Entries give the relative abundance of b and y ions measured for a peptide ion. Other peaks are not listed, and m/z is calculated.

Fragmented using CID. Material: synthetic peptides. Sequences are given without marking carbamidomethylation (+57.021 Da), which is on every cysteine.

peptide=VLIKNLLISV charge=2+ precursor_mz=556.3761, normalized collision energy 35
```
- 205.118 | 46.85 y2
- 213.160 | 7.72 b2
- 318.202 | 16.06 y3
- 326.244 | 4.42 b3
- 341.237 | 2.11 b6++
- 393.758 | 0.09 y7++
- 397.779 | 3.51 b7++
- 431.286 | 11.99 y4
- 450.300 | 3.07 y8++
- 454.321 | 19.87 b8++
- 454.339 | 19.87 b4
- 497.837 | 75.54 b9++
- 506.842 | 4.46 y9++
- 544.370 | 4.11 y5
- 568.382 | 0.91 b5
- 658.413 | 2.12 y6
- 681.466 | 14.10 b6
- 786.508 | 8.09 y7
- 794.550 | 36.25 b7
- 899.592 | 19.45 y8
- 907.634 | 100.00 b8
- 994.666 | 3.75 b9
- 1012.677 | 0.59 y9
```

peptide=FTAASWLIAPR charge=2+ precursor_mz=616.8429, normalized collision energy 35
```
- 175.119 | 1.95 y1
- 249.123 | 6.09 b2
- 272.172 | 45.17 y2
- 285.192 | 0.07 y5++
- 320.160 | 4.49 b3
- 343.209 | 100.00 y3
- 378.232 | 0.42 y6++
- 391.198 | 8.04 b4
- 421.748 | 0.83 y7++
- 456.293 | 42.41 y4
- 457.266 | 7.92 y8++
- 478.230 | 6.93 b5
- 492.785 | 3.73 y9++
- 543.309 | 2.69 y10++
- 569.377 | 30.30 y5
- 664.309 | 7.07 b6
- 755.456 | 24.78 y6
- 777.393 | 15.23 b7
- 842.488 | 33.28 y7
- 890.477 | 40.33 b8
- 913.525 | 12.87 y8
- 961.514 | 28.69 b9
- 984.562 | 21.92 y9
- 1058.567 | 1.53 b10
- 1085.610 | 1.31 y10
```

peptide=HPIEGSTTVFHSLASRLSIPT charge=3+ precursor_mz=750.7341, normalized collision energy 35
```
- 217.118 | 5.73 y2
- 235.119 | 2.18 b2
- 239.126 | 0.03 b4++
- 311.153 | 0.04 b6++
- 330.202 | 3.44 y3
- 348.203 | 0.13 b3
- 387.229 | 0.04 y7++
- 412.201 | 0.10 b8++
- 417.234 | 0.25 y4
- 422.748 | 0.05 y8++
- 461.735 | 0.07 b9++
- 477.246 | 0.54 b4
- 479.290 | 0.16 y9++
- 530.318 | 0.66 y5
- 534.267 | 0.21 b5
- 535.269 | 0.42 b10++
- 591.336 | 1.59 y11++
- 603.799 | 1.82 b11++
- 647.315 | 2.90 b12++
- 664.870 | 0.68 y12++
- 686.420 | 4.40 y6
- 703.857 | 2.40 b13++
- 714.404 | 1.29 y13++
- 722.347 | 0.72 b7
- 739.375 | 3.12 b14++
- 764.928 | 0.40 y14++
- 773.452 | 3.14 y7
- 782.891 | 0.52 b15++
- 815.452 | 0.40 y15++
- 823.394 | 0.65 b8
- 844.489 | 5.63 y8
- 860.942 | 3.21 b16++
- 887.478 | 1.56 y17++
- 917.484 | 4.05 b17++
- 922.463 | 1.43 b9
- 952.000 | 13.23 y18++
- 957.573 | 4.62 y9
- 961.000 | 13.62 b18++
- 1008.542 | 76.66 y19++
- 1017.542 | 100.00 b19++
- 1044.605 | 4.76 y10
- 1057.068 | 6.47 y20++
- 1066.068 | 0.63 b20++
- 1069.531 | 2.95 b10
- 1181.664 | 0.75 y11
- 1206.590 | 0.16 b11
- 1293.622 | 0.04 b12
- 1328.732 | 0.45 y12
- 1477.743 | 0.03 b14
- 1528.848 | 0.02 y14
- 1629.896 | 0.01 y15
```

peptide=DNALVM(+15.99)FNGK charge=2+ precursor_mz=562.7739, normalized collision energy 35
```
- 204.134 | 3.64 y2
- 230.077 | 20.86 b2
- 301.114 | 38.75 b3
- 318.177 | 6.37 y3
- 356.178 | 0.74 y6++
- 414.198 | 36.91 b4
- 448.239 | 6.29 y8++
- 465.246 | 15.81 y4
- 505.260 | 2.92 y9++
- 513.267 | 28.32 b5
- 612.281 | 56.25 y5
- 660.302 | 7.89 b6
- 711.349 | 100.00 y6
- 807.371 | 5.32 b7
- 824.433 | 37.79 y7
- 895.471 | 19.46 y8
- 921.413 | 4.97 b8
- 978.435 | 1.70 b9
- 1009.514 | 0.46 y9
```

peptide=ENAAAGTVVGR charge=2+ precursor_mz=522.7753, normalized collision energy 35
```
- 175.119 | 1.76 y1
- 232.140 | 26.05 y2
- 244.093 | 4.09 b2
- 315.130 | 8.04 b3
- 330.195 | 0.09 y7++
- 331.209 | 29.91 y3
- 365.714 | 0.90 y8++
- 386.167 | 9.30 b4
- 401.233 | 2.86 y9++
- 430.277 | 26.78 y4
- 457.204 | 19.97 b5
- 458.254 | 4.73 y10++
- 514.226 | 18.73 b6
- 531.325 | 13.43 y5
- 588.346 | 100.00 y6
- 615.273 | 2.50 b7
- 659.383 | 49.76 y7
- 714.342 | 3.80 b8
- 730.421 | 18.53 y8
- 801.458 | 10.33 y9
- 813.410 | 5.08 b9
- 870.432 | 0.99 b10
- 915.501 | 0.11 y10
```

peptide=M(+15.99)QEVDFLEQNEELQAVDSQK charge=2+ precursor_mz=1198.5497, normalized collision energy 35
```
- 362.203 | 8.98 y3
- 405.144 | 7.16 b3
- 477.230 | 43.09 y4
- 504.212 | 12.51 b4
- 576.299 | 21.14 y5
- 619.239 | 11.51 b5
- 647.336 | 51.46 y6
- 694.836 | 0.53 y12++
- 759.358 | 3.22 y13++
- 766.308 | 9.53 b6
- 775.394 | 29.93 y7
- 879.392 | 20.68 b7
- 888.479 | 37.96 y8
- 889.434 | 6.20 y15++
- 946.947 | 0.79 y16++
- 996.481 | 1.46 y17++
- 1008.434 | 22.75 b8
- 1017.521 | 37.45 y9
- 1061.003 | 1.87 y18++
- 1136.493 | 18.85 b9
- 1146.564 | 26.66 y10
- 1250.536 | 8.54 b10
- 1260.607 | 62.35 y11
- 1379.578 | 16.13 b11
- 1388.665 | 51.56 y12
- 1508.621 | 19.14 b12
- 1517.708 | 100.00 y13
- 1621.705 | 26.68 b13
- 1630.792 | 51.42 y14
- 1749.764 | 28.30 b14
- 1777.860 | 30.83 y15
- 1820.801 | 18.19 b15
- 1892.887 | 42.11 y16
- 1919.869 | 35.01 b16
- 1991.956 | 12.78 y17
```

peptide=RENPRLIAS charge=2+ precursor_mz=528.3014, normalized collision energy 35
```
- 177.087 | 6.07 y2
- 249.127 | 0.33 b4++
- 280.182 | 0.35 y5++
- 286.151 | 21.69 b2
- 290.171 | 1.58 y3
- 327.178 | 53.66 b5++
- 328.708 | 0.85 y6++
- 383.720 | 21.83 b6++
- 385.730 | 0.66 y7++
- 400.194 | 41.85 b3
- 403.255 | 1.37 y4
- 440.262 | 42.41 b7++
- 475.780 | 100.00 b8++
- 497.247 | 48.17 b4
- 559.356 | 2.79 y5
- 653.348 | 2.79 b5
- 656.409 | 42.16 y6
- 766.432 | 1.26 b6
- 770.452 | 39.82 y7
- 879.516 | 1.75 b7
- 899.495 | 23.93 y8
- 950.553 | 1.99 b8
```

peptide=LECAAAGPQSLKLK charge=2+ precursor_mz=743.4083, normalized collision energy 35
```
- 243.134 | 4.79 b2
- 260.197 | 6.00 y2
- 388.292 | 7.91 y3
- 403.165 | 11.71 b3
- 407.263 | 0.91 y7++
- 471.293 | 1.24 y9++
- 474.202 | 5.84 b4
- 501.376 | 5.52 y4
- 506.811 | 3.38 y10++
- 542.330 | 4.68 y11++
- 545.239 | 11.11 b5
- 588.408 | 13.77 y5
- 613.814 | 10.85 b12++
- 616.276 | 15.36 b6
- 622.345 | 99.80 y12++
- 670.356 | 2.24 b13++
- 673.297 | 5.90 b7
- 686.866 | 15.73 y13++
- 770.350 | 0.64 b8
- 813.519 | 31.96 y7
- 870.541 | 100.00 y8
- 898.409 | 4.03 b9
- 941.578 | 79.10 y9
- 985.441 | 3.77 b10
- 1012.615 | 44.14 y10
- 1083.652 | 27.05 y11
- 1098.525 | 9.59 b11
- 1226.620 | 6.80 b12
- 1243.683 | 9.28 y12
- 1339.704 | 12.41 b13
```

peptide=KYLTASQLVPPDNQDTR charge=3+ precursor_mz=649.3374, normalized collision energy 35
```
- 203.128 | 0.06 b3++
- 260.130 | 0.32 y4++
- 276.167 | 5.02 y2
- 289.171 | 0.06 b5++
- 292.166 | 0.24 b2
- 317.151 | 0.07 y5++
- 391.194 | 0.52 y3
- 405.250 | 1.24 b3
- 453.258 | 8.95 b8++
- 471.717 | 100.00 y8++
- 502.792 | 32.28 b9++
- 506.297 | 0.63 b4
- 519.252 | 0.87 y4
- 521.252 | 1.94 y9++
- 551.319 | 3.78 b10++
- 577.334 | 1.51 b5
- 599.845 | 0.62 b11++
- 633.295 | 1.80 y5
- 641.823 | 1.17 y11++
- 664.366 | 1.07 b6
- 685.339 | 0.26 y12++
- 714.380 | 0.29 b13++
- 720.857 | 0.13 y13++
- 748.322 | 1.42 y6
- 771.381 | 0.63 y14++
- 778.409 | 0.90 b14++
- 792.425 | 1.50 b7
- 827.923 | 1.03 y15++
- 835.923 | 2.77 b15++
- 845.375 | 2.70 y7
- 886.447 | 0.77 b16++
- 905.509 | 8.47 b8
- 942.428 | 53.42 y8
- 1004.578 | 47.07 b9
- 1041.496 | 0.61 y9
- 1313.710 | 0.10 b12
```